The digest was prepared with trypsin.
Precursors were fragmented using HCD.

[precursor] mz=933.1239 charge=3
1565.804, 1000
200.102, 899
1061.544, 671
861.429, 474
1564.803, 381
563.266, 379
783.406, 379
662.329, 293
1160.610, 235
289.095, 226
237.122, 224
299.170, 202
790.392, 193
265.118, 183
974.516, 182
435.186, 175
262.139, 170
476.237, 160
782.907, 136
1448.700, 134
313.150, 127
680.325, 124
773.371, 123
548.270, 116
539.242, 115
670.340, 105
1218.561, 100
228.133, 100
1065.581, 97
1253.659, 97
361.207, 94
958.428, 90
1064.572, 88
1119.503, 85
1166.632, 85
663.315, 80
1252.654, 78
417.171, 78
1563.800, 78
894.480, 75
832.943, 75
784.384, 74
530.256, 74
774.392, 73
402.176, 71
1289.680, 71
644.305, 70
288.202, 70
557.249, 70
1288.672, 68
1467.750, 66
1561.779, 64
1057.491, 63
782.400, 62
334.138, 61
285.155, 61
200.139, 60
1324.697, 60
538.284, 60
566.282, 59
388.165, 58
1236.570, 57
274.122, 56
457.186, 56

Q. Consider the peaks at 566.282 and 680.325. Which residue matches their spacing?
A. The peaks are 114.043 apart, matching asparagine (N) with residue mass 114.043.

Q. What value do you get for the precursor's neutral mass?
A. It is 2796.350 Da, since (m/z − 1.00728) × 3 gives that value.

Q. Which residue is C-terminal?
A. Lysine (K)

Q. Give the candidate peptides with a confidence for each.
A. TYSTINPTDGSVIC[Carbamidomethyl]QVSLAQVSDVDK
Assignment confidence: 99%

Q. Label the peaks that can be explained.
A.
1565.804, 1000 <?>
200.102, 899 <internal-AQ>
1061.544, 671 <y(10)>
861.429, 474 <y(8)>
1564.803, 381 <?>
563.266, 379 <y(5)>
783.406, 379 <?>
662.329, 293 <y(6)>
1160.610, 235 <y(11)>
289.095, 226 <internal-C[Carbamidomethyl]Q>
237.122, 224 <a(2)>
299.170, 202 <internal-AQV>
790.392, 193 <y(7)>
265.118, 183 <b(2)>
974.516, 182 <y(9)>
435.186, 175 <b(4)-H2O>
262.139, 170 <y(2)>
476.237, 160 <y(4)>
782.907, 136 <?>
1448.700, 134 <y(13)>
313.150, 127 <internal-NPT>
680.325, 124 <b(6)>
773.371, 123 <y(7)-NH3>
548.270, 116 <b(5)-H2O>
539.242, 115 <?>
670.340, 105 <?>
1218.561, 100 <b(12)-H2O>
228.133, 100 <internal-IN>
1065.581, 97 <?>
1253.659, 97 <?>
361.207, 94 <y(3)>
958.428, 90 <?>
1064.572, 88 <?>
1119.503, 85 <?>
1166.632, 85 <?>
663.315, 80 <?>
1252.654, 78 <?>
417.171, 78 <?>
1563.800, 78 <?>
894.480, 75 <?>
832.943, 75 <?>
784.384, 74 <?>
530.256, 74 <?>
774.392, 73 <?>
402.176, 71 <?>
1289.680, 71 <y(12)+i>
644.305, 70 <?>
288.202, 70 <?>
557.249, 70 <?>
1288.672, 68 <y(12)>
1467.750, 66 <?>
1561.779, 64 <y(14)>
1057.491, 63 <?>
782.400, 62 <?>
334.138, 61 <b(3)-H2O>
285.155, 61 <?>
200.139, 60 <internal-IN-CO>
1324.697, 60 <?>
538.284, 60 <a(5)>
566.282, 59 <b(5)>
388.165, 58 <internal-C[Carbamidomethyl]QV>
1236.570, 57 <b(12)>
274.122, 56 <internal-IC[Carbamidomethyl]>
457.186, 56 <?>

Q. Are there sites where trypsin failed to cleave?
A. None present.

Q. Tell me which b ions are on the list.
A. b2, b5, b6 and b12.

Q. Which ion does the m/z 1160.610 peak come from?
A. That peak, m/z 1160.610, is y(11): the last 11 residues (VSLAQVSDVDK), charge 1+.